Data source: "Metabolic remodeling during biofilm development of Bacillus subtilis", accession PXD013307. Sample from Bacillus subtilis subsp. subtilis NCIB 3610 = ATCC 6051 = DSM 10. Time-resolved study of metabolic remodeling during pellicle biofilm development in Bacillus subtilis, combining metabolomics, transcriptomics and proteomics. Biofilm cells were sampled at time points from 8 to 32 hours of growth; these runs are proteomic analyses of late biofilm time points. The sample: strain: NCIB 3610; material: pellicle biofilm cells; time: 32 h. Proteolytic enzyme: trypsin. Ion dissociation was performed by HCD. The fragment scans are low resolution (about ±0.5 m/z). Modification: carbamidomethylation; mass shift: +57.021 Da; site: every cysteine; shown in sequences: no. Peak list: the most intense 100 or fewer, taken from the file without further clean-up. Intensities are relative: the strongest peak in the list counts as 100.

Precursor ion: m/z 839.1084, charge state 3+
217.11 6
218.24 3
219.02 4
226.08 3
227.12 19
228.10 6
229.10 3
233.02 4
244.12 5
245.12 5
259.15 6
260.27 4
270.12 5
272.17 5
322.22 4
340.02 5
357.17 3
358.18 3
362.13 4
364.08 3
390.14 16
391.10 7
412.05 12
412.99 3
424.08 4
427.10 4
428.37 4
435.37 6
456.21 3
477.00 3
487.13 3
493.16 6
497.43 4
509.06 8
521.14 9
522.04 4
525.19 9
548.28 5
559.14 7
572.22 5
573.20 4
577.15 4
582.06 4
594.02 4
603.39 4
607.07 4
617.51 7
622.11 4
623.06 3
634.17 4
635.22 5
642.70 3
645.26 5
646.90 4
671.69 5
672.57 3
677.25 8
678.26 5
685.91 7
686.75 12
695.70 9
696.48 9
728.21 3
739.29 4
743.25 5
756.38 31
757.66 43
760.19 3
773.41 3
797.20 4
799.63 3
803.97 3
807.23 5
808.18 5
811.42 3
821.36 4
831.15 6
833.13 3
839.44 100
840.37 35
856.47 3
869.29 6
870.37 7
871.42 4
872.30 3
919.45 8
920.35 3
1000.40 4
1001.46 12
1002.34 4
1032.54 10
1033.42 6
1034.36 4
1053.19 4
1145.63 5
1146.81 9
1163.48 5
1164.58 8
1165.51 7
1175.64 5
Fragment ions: 272.17 is y2, 548.28 is y4, 677.25 is y5, 919.45 is y7, 1032.54 is y8, 1145.63 is y9, 870.37 is y16++, 572.22 is b6, 582.06 is b13++, 617.51 is b14++, 685.91 is b15++, 833.13 is prec-H2O+++, 920.35 is y7 M+1, 1033.42 is y8 M+1
Sequence: RAGLSSFGAGGSNAHIILEEYIPR (very likely)
Elemental formula: C111H175N33O34
Backbone bonds with an ion: 10 of 23
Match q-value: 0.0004
Protein match: Polyketide synthase PksM (pksM, P40872)
Protein positions: 2715-2738